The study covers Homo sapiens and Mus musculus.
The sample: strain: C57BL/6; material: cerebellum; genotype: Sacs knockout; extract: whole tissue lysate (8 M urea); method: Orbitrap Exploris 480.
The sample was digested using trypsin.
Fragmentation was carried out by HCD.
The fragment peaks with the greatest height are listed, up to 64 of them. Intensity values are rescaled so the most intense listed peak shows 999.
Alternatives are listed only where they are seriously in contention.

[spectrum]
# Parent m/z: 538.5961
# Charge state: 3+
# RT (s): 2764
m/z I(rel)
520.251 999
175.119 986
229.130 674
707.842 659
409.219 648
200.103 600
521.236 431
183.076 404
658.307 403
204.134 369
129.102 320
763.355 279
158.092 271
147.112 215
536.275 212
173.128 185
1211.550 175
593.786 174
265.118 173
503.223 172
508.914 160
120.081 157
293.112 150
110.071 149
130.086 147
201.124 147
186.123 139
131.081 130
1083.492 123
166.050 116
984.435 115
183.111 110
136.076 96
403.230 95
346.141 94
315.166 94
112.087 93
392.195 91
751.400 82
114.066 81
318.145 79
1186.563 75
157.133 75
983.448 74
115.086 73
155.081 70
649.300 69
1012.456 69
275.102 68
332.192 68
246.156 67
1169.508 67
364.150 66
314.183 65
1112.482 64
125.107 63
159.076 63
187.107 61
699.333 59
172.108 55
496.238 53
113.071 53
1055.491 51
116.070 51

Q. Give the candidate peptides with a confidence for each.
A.
#1 AQVEDAFRYMAQGK [99%]

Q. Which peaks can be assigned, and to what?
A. y_12++ at 707.842, b_2 at 200.103, b_2-NH3 at 183.076, y_11++ at 658.307, y_2 at 204.134, y_1-H2O at 129.102, y_13-NH3++ at 763.355, y_1 at 147.112, y_9++ at 536.275, b_10 at 1211.550, y_10++ at 593.786, immonium F at 120.081, y_1-NH3 at 130.086, y_2-H2O at 186.123, immonium Y at 136.076, y_4 at 403.230, y_3-NH3 at 315.166, immonium R-NH3 at 112.087, y_10 at 1186.563, y_11-H2O++ at 649.300, y_3 at 332.192, y_3-H2O at 314.183, y_2-NH3 at 187.107, y_12-NH3++ at 699.333, a_2 at 172.108